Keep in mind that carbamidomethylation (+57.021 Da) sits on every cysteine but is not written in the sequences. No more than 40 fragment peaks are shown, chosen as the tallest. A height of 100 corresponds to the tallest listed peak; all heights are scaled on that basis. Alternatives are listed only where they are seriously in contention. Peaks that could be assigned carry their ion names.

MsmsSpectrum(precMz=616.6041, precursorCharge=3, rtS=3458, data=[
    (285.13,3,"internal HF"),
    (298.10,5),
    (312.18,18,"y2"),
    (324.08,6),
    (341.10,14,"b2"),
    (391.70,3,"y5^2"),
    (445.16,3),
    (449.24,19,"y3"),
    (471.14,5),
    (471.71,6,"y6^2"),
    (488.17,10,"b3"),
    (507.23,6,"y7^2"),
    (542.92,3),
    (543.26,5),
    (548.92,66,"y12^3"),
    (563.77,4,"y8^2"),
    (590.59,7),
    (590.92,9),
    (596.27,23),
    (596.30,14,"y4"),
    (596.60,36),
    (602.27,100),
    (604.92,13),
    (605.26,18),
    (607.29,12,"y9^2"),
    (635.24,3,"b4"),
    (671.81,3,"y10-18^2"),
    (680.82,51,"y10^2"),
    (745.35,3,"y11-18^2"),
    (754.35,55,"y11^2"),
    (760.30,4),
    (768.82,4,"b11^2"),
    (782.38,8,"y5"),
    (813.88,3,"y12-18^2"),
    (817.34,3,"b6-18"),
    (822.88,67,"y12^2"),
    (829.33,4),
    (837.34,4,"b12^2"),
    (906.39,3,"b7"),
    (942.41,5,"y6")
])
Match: (+43.01)-CHFFSLACWFHHR
Confidence: very likely, 85%
Modifications: carbamylation on the N-terminus
Mass error: -1.5 ppm
Protein match: Napsin-A (Napsa, O09043)
Position in protein: 104-116

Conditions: Material from Mus musculus was analysed. Sample conditions: genotype: humanized sickle cell disease (Townes); material: urinary exosomes. Digestion enzyme: trypsin. Instrument: LTQ Orbitrap, CID.